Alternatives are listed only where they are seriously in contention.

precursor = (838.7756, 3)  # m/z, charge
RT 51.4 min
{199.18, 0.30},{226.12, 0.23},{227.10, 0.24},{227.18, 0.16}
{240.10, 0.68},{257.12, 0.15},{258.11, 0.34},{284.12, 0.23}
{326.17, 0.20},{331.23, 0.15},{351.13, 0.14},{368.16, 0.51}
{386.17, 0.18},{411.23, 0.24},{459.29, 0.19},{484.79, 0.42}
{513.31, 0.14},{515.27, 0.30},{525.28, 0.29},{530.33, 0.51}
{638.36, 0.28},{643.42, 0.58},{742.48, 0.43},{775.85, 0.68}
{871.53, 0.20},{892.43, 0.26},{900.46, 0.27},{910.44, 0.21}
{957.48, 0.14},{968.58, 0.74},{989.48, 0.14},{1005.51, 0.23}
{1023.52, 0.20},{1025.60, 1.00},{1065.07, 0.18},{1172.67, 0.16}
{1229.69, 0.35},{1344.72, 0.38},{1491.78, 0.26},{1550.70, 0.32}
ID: EQQPQK[Carboxymethyl]NIFNGFGPEVIAQALK (prob. 0.65)
Peaks accounted for: 226.12 = internal QP, 227.10 = internal PE, 240.10 = b2-H2O, 257.12 = internal QQ, 258.11 = b2, 284.12 = internal GPE, 326.17 = internal PEV, 331.23 = y3, 368.16 = b3-H2O, 386.17 = b3, 459.29 = y4, 484.79 = y9^2, 513.31 = y10^2, 530.33 = y5, 643.42 = y6, 742.48 = y7, 871.53 = y8, 968.58 = y9, 1025.60 = y10, 1065.07 = y19^2, 1172.67 = y11, 1229.69 = y12

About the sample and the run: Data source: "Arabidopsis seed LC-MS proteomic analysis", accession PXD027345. The sample originates from Arabidopsis thaliana. Conditions of this sample: strain: Columbia-0; material: germinating seeds; genotype: wild type; extract: total protein, chloroform/methanol precipitation, tryptic digest. The proteins had been digested by trypsin. The measurements used Q Exactive HF as the mass spectrometer and HCD for fragmentation.